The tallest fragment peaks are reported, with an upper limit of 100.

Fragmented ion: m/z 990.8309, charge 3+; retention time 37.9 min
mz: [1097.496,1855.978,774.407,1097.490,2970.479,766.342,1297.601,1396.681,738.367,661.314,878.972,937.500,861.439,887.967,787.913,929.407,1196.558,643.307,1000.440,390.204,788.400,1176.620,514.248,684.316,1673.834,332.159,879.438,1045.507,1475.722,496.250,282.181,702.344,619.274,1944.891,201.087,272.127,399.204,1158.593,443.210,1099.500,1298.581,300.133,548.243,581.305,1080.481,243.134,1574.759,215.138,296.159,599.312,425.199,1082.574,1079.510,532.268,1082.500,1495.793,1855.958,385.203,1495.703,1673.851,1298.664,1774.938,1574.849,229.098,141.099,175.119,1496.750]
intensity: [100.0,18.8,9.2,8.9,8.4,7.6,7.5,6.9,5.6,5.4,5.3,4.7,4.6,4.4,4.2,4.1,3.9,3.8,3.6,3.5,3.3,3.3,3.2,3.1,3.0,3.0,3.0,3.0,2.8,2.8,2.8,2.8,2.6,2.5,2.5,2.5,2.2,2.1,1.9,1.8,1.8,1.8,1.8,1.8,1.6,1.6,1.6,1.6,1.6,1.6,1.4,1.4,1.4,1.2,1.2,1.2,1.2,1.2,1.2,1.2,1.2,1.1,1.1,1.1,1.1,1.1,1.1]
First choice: EIAEAFLSTTINNAVVTVPAYFNDSQR
Confidence: 0.99
PTMs: none | Calculated monoisotopic mass: 2969.4771 Da | Mass error: -2.1 ppm | Matched intensity: 72% | Bond coverage: 18 of 26 | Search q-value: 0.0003 | Precursor neutral mass: 2969.471 Da
Peak assignments: y1 +R = 175.119, y3 +SQ = 390.204, y5 +ND = 619.274, y6 +F = 766.342, y7 +Y = 929.407, y8 +A = 1000.440, y9 +P = 1097.496, y10 +V = 1196.558, y11 +T = 1297.601, y12 +V = 1396.681, b2 +EI = 243.134, b4 +AE = 443.210, b5 +A = 514.248, b6 +F = 661.314, b7 +L = 774.407, b8 +S = 861.439, b11 +TTI = 1176.620, b14 +NNA = 1475.722, b16 +VV = 1673.851, b17 +T = 1774.938, y9-17 = 1080.481, b3-18 = 296.159, b4-18 = 425.199, b6-18 = 643.307, b10-18 = 1045.507, b11-18 = 1158.593, b18-18 = 1855.978, a2 = 215.138, parent = 2970.479, int AE = 201.087, int PAY = 332.159, int IAEA = 385.203

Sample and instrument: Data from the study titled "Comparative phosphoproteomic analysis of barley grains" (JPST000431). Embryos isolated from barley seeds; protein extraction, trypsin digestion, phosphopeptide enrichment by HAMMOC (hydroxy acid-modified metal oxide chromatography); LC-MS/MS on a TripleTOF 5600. Sample details: organism: Hordeum vulgare; material: seed embryo; extract: phosphopeptide enrichment (HAMMOC). Protease: trypsin. Run on TripleTOF 5600.